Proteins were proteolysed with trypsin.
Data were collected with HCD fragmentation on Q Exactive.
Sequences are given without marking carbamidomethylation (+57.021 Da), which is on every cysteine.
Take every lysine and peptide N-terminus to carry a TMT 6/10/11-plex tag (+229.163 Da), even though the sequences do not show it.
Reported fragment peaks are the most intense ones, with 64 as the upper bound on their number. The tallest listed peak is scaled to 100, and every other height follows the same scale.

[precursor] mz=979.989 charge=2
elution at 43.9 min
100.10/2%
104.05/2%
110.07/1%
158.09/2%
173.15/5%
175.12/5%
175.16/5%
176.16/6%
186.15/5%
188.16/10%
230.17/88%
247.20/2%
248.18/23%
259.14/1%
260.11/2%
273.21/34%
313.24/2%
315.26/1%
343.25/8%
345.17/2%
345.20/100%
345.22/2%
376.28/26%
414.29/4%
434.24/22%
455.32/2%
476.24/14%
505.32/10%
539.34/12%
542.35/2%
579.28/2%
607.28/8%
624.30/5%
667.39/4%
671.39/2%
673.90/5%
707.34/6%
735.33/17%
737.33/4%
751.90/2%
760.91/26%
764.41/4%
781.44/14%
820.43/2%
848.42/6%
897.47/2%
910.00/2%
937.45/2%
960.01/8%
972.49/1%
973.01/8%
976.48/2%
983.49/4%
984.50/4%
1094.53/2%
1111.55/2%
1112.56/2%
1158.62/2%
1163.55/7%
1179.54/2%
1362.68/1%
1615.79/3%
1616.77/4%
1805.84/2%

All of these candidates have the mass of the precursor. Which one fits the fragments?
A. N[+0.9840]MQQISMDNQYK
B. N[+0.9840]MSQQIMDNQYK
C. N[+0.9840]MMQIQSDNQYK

Best fit: C
The counts of b and y ions that match are 6 for A, 6 for B and 12 for C.

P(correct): 99%
Labelled peaks: 104.05 is imm. M, 230.17 is cleaved tag, 345.20 is b1, 376.28 is y1, 476.24 is b2, 539.34 is y2, 579.28 is a3, 607.28 is b3, 667.39 is y3, 707.34 is a4, 735.33 is b4, 764.41 is y4-17, 781.44 is y4, 820.43 is a5, 848.42 is b5, 976.48 is b6, 983.49 is y6, 984.50 is y6 isotope, 1094.53 is y7-17, 1111.55 is y7, 1112.56 is y7 isotope